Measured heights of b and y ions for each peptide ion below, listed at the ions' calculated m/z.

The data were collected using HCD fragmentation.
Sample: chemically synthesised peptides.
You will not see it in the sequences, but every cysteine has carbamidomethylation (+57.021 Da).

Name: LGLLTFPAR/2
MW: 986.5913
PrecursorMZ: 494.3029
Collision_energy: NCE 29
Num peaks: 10
171.113 21 b2+
175.119 8 y1+
284.197 50 b3+
343.209 18 y3+
397.281 6 b4+
490.277 35 y4+
591.325 100 y5+
704.409 60 y6+
817.493 9 y7+
874.515 25 y8+

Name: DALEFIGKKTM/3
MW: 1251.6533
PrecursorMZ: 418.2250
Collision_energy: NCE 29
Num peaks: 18
150.058 23 y1+
187.071 36 b2+
251.106 10 y2+
254.152 9 y4++
282.662 4 y5++
300.155 3 b3+
339.204 8 y6++
379.201 12 y3+
412.739 41 y7++
429.198 2 b4+
477.260 73 y8++
507.296 5 y4+
533.802 100 y9++
564.317 49 y5+
569.320 11 y10++
677.401 24 y6+
824.470 28 y7+
953.512 5 y8+

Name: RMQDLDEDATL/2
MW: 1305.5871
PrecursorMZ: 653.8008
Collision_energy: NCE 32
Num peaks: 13
132.102 15 y1+
233.150 41 y2+
380.176 4 b6++
416.207 8 b3+
502.211 6 b8++
531.234 18 b4+
588.253 9 b10++
644.318 24 b5+
759.345 36 b6+
888.388 16 b7+
1003.415 100 b8+
1074.452 67 b9+
1175.500 9 b10+